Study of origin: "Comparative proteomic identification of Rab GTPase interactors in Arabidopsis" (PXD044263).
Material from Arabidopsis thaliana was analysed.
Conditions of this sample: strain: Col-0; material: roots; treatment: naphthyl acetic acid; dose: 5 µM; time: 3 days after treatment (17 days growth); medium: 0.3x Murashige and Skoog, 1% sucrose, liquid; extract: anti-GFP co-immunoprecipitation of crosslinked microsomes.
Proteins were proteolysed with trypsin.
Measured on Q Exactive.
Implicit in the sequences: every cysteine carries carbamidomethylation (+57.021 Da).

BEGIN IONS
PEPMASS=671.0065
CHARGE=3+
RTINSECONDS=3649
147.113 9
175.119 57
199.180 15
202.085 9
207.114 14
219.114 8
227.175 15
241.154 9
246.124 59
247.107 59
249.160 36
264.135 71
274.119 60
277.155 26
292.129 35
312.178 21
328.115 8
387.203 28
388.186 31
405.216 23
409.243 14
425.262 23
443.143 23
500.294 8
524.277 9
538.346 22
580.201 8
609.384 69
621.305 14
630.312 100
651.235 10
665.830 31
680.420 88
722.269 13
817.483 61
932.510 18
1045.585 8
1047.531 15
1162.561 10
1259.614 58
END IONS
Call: QYILYAPDDDHAALLHR
Posterior probability: 99%
Precursor error: +0.9 ppm
Intensity explained: 83%
Cleavages seen: 14 of 16
Precursor neutral mass: 2009.998 Da
Peaks accounted for: 175.12: y(1), 199.18: IL-CO internal, 227.18: IL internal, 249.16: YI-CO internal, 264.14: a(2), 274.12: b(2)-H2O, 277.16: YI internal, 292.13: b(2), 312.18: y(2), 328.12: PDD internal, 387.20: b(3)-H2O, 388.19: b(3)-NH3, 405.22: b(3), 409.24: y(7)++, 425.26: y(3), 443.14: PDDD internal, 538.35: y(4), 580.20: PDDDH internal, 609.38: y(5), 621.31: y(11)-H2O++, 630.31: y(11)++, 651.24: PDDDHA internal, 665.83: y(12)++, 680.42: y(6), 817.48: y(7), 932.51: y(8), 1047.53: y(9), 1162.56: y(10), 1259.61: y(11)